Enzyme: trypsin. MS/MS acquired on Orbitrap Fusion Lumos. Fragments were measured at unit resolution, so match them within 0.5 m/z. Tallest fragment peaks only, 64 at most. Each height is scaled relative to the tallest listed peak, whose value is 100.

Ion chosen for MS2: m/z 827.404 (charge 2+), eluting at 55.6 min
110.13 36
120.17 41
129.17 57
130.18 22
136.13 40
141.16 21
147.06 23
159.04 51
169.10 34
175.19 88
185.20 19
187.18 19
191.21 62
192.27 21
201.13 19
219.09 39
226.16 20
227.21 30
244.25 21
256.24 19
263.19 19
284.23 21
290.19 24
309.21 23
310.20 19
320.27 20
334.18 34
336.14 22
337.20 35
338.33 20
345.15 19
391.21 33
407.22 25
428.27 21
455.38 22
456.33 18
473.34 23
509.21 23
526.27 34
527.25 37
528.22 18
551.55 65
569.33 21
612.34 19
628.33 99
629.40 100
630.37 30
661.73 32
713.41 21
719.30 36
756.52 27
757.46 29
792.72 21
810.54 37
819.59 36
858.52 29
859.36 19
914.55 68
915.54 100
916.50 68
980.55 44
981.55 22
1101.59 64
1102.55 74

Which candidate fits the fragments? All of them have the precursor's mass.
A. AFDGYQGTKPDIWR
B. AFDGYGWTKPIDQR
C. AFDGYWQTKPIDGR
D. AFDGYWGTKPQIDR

Candidate D.

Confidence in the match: confident
Assigned peaks:
628.33	y5
175.19	y1
914.55	y8
191.21	a2
159.04	imm. W
120.17	imm. F
136.13	imm. Y
219.09	b2
334.18	b3
526.27	a5
391.21	b4
756.52	y6
290.19	y2
201.13	b2-H2O